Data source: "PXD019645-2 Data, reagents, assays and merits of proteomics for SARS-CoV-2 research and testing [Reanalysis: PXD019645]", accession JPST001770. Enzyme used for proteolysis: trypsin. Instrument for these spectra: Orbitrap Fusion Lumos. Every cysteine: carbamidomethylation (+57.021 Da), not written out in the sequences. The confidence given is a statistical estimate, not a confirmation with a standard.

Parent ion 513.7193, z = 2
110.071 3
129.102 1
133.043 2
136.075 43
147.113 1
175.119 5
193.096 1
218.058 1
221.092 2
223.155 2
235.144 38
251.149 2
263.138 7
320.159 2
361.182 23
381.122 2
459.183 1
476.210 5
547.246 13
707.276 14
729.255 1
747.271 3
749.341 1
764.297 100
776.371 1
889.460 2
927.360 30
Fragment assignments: y1 +R 175.119; y3 +GE 361.182; y4 +D 476.210; y5 +A 547.246; y6 +C 707.276; y7 +G 764.297; y8 +Y 927.360; b2 +VY 263.138; b3 +G 320.159; y4-NH3 459.183; y7-NH3 747.271; a2 235.144; internal YG-CO 193.096; internal GC 218.058; internal YG 221.092; internal YGC 381.122; Imm-C(cam) 133.043; Imm-Y 136.075
Likeliest peptide: VYGCADGER
Est. probability: 99%
Monoisotopic mass: 1025.4236 Da
Matched intensity: 96%
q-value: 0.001
Neutral mass: 1025.424 Da
Residues whose order the peaks leave open: G7-E8